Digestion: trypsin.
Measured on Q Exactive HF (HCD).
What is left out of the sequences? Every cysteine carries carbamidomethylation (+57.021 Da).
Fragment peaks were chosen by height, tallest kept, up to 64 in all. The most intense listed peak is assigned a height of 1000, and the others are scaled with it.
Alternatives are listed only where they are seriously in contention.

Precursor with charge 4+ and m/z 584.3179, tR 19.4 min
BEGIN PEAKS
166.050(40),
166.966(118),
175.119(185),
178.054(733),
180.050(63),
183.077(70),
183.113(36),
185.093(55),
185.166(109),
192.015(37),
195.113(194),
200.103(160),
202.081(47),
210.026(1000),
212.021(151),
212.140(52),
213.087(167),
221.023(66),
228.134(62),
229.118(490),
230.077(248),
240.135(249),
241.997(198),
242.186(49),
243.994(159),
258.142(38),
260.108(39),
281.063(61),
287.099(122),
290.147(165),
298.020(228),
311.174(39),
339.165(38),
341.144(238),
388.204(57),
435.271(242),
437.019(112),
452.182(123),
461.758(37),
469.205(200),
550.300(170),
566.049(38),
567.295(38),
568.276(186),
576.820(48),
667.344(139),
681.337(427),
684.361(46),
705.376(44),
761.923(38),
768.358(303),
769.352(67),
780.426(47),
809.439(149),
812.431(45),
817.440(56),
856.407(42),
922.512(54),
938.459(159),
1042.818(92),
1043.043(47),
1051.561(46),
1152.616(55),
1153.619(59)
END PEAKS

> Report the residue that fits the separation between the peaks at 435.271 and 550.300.
The peaks are 115.029 apart, matching aspartate (D) with residue mass 115.027.

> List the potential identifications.
AQEKQVQLEKTELKMDFLR (very high, 99%)

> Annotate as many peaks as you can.
y1 = 175.119, b2-NH3 = 183.077, b2 = 200.103, y3 = 435.271, y7 2+ = 461.758, y4 = 550.300, b5-H2O = 567.295, b5-NH3 = 568.276, b6-NH3 = 667.344, y5 = 681.337, b6 = 684.361, y11 2+ = 705.376, y12 2+ = 761.923, y6 = 809.439, b7 = 812.431, y13-NH3 2+ = 817.440, y7 = 922.512, y8 = 1051.561, y9 = 1152.616, y9 13C = 1153.619

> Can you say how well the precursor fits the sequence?
Error +0.5 ppm vs. calculated m/z 584.3176.